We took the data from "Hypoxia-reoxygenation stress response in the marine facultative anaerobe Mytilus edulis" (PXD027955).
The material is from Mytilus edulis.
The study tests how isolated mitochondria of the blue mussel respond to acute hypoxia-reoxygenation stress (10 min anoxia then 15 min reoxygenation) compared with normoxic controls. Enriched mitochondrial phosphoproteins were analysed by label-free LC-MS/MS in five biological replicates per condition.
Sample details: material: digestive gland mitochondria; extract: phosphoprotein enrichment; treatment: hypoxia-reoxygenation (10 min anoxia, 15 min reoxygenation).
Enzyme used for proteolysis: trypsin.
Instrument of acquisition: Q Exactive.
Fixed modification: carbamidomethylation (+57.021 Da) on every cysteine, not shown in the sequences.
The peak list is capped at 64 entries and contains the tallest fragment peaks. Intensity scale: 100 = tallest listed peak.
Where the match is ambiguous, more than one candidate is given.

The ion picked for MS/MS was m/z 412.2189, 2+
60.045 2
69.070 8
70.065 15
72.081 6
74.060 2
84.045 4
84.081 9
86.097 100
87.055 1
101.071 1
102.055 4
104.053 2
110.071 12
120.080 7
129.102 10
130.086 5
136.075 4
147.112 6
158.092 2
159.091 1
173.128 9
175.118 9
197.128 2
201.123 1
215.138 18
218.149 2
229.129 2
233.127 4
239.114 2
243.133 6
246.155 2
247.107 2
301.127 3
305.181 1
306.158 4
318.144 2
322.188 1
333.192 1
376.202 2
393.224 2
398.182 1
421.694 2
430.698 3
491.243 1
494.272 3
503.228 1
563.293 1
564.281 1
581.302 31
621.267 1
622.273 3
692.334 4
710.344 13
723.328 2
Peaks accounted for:
175.12,y1 +R
246.16,y2 +A
393.22,y3 +F
494.27,y4 +T
581.30,y5 +S
710.34,y6 +E
243.13,b2 +IE
158.09,y1-NH3
229.13,y2-NH3
563.29,y5-H2O
564.28,y5-NH3
692.33,y6-H2O
215.14,a2
60.05,S immonium
74.06,T immonium
84.05,E-H2O immonium
86.10,L/I immonium
102.06,E immonium
120.08,F immonium
Proposed peptide: IESTFAR (near certain, 99%)
Molecular formula: C36H58N10O12; Backbone bonds with an ion: 6 of 6; Protein's organism: Mytilus edulis; Neutral mass: 822.423 Da; Order taken from the database: none